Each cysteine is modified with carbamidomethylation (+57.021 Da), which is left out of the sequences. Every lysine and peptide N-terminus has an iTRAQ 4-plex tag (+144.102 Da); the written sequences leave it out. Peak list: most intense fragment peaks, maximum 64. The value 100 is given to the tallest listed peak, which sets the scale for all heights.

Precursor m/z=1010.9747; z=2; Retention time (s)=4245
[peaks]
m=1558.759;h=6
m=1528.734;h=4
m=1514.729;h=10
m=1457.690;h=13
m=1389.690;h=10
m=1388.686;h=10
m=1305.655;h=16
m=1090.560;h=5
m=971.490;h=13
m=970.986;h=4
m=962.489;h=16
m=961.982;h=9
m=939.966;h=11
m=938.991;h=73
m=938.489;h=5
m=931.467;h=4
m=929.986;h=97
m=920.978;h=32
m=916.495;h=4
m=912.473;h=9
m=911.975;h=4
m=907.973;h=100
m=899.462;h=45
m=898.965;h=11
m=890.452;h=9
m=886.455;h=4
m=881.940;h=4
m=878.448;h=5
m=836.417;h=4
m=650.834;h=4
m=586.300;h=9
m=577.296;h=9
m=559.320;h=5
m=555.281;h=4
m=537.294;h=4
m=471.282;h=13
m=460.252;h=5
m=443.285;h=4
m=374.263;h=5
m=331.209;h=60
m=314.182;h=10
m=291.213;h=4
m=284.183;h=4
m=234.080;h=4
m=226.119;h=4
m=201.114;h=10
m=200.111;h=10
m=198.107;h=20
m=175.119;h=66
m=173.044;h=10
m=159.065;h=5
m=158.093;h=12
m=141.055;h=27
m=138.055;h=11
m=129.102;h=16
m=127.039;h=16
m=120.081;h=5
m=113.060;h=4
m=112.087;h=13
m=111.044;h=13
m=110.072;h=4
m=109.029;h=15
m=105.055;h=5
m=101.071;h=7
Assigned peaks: 175.12: y1 +R, 331.21: y3 +GV, 460.25: y4 +E, 559.32: y5 +V, 1090.56: y9, 1305.66: y12 +GGT, 158.09: y1-NH3, 314.18: y3-NH3, 1388.69: y13-CH4SO, 471.28: b3-H3PO4, 374.26: a2, 961.98: prec-H3PO4^2, 101.07: Q immonium, 112.09: R-NH3 immonium, 120.08: F immonium, 962.49: prec-H3PO4^2 iso1, 1389.69: y13-CH4SO iso1
Call: RTS(ph)M(ox)GGTQQQFVEGVR
Certainty: 65%
Also possible: RT(ph)SM(ox)GGTQQQFVEGVR 30%
Same sequence; the site is what is uncertain.
From protein: Catenin beta-1 (Ctnnb1, Q02248)
Residues: 550-565

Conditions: Species of origin: Mus musculus. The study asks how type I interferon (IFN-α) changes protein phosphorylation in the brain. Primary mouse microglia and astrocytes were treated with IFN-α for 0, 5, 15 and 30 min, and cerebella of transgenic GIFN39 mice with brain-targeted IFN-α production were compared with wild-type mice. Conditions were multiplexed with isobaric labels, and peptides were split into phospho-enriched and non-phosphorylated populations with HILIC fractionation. Conditions of this sample: material: primary astrocytes; extract: singly phosphorylated peptides; fraction: 2. Proteins were cut into peptides with trypsin. Recorded on Q Exactive.